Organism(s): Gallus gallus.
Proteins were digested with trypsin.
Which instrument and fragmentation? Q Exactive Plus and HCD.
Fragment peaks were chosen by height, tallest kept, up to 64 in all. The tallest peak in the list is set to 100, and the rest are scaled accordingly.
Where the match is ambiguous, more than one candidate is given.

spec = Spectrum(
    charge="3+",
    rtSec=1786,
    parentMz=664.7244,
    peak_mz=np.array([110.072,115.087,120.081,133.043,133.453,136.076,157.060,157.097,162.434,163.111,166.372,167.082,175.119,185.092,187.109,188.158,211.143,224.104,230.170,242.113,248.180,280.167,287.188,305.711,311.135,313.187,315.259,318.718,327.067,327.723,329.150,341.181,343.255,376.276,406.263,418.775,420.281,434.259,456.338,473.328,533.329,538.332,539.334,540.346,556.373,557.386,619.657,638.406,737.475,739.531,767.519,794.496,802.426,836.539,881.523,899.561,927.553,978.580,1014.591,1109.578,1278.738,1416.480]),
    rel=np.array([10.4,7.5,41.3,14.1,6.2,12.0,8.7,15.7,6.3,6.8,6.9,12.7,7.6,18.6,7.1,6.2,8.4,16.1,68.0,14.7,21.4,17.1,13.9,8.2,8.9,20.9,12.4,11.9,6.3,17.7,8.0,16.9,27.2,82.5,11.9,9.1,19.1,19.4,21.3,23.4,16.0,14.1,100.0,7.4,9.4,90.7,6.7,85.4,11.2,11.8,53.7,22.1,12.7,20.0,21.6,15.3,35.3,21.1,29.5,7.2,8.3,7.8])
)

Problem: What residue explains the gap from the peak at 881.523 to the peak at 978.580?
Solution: The residue mass of proline (P) is 97.053, which matches the gap of 97.057.

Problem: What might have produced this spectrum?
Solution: [TMT6plex]-IITPLC[Carbamidomethyl]SPSGVVYK[TMT6plex]
Confidence in the match: 0.99
Also possible: none

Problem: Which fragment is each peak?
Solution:
imm C(cam)	133.04
imm Y	136.08
int. GV	157.10
int. SP-H2O	167.08
int. SP	185.09
int. PL	211.14
int. PSG-H2O	224.10
intact tag	230.17
int. PSG	242.11
a1	315.26
int. PSGV	341.18
b1	343.26
y1	376.28
b2	456.34
y2	539.33
b3	557.39
y3	638.41
y4	737.48
a5	739.53
b5	767.52
y5	794.50
y6	881.52
a6	899.56
b6	927.55
y7	978.58
b7	1014.59

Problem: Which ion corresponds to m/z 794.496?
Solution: m/z 794.496 represents y5, namely the last 5 residues (GVVYK), charge 1+.

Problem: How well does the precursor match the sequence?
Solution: The error is -0.9 ppm relative to the theoretical m/z of 664.7250.